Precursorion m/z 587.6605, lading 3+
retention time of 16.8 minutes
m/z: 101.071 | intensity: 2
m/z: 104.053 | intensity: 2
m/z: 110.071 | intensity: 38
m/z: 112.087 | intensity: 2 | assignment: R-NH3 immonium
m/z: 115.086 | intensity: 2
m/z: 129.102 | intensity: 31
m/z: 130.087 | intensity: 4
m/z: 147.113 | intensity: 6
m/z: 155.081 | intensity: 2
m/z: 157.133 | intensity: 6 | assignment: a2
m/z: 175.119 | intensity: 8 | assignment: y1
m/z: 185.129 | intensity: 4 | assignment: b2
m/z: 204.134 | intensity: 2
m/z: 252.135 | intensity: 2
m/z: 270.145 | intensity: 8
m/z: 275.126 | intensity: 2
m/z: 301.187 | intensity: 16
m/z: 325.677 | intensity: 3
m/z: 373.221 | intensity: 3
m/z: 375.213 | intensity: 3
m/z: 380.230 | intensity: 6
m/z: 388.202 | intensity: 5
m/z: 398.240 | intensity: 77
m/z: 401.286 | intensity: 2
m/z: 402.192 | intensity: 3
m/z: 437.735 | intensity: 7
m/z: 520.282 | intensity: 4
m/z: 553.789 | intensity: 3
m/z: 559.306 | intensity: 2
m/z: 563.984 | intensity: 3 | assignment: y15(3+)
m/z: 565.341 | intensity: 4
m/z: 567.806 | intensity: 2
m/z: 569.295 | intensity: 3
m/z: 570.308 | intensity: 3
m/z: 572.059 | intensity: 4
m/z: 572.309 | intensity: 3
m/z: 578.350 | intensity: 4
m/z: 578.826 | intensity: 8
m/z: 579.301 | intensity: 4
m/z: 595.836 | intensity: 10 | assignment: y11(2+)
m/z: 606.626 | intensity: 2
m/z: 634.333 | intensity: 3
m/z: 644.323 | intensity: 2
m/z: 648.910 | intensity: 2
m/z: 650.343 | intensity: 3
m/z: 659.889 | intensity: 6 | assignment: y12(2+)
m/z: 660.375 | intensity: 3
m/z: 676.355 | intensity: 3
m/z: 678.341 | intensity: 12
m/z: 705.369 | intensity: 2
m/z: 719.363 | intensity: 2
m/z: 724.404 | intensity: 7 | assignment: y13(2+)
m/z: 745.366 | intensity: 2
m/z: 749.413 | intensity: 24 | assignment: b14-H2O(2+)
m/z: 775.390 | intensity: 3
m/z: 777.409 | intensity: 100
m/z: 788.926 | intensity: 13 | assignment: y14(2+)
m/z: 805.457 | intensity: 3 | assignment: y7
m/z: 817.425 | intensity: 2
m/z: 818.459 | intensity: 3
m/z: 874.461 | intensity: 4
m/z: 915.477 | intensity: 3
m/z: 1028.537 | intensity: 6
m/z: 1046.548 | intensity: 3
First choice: ALEEKGTARPVYSLAR - 90%
Modifications: none; Calculated monoisotopic mass: 1759.9581 Da; Mass error: +0.9 ppm; Explained intensity: 17%; Backbone bonds with an ion: 7 of 15; From protein: ATP-dependent nuclease subunit B-like protein (Amuc_1562, B2ULJ6); Residues: 330-345; Precursor neutral mass: 1759.960 Da; Order taken from the database: G6-R9, P10-A15

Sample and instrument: Taxon: Akkermansia muciniphila ATCC BAA-835. Digested with trypsin. Fragmentation: HCD; instrument: Orbitrap Exploris 480.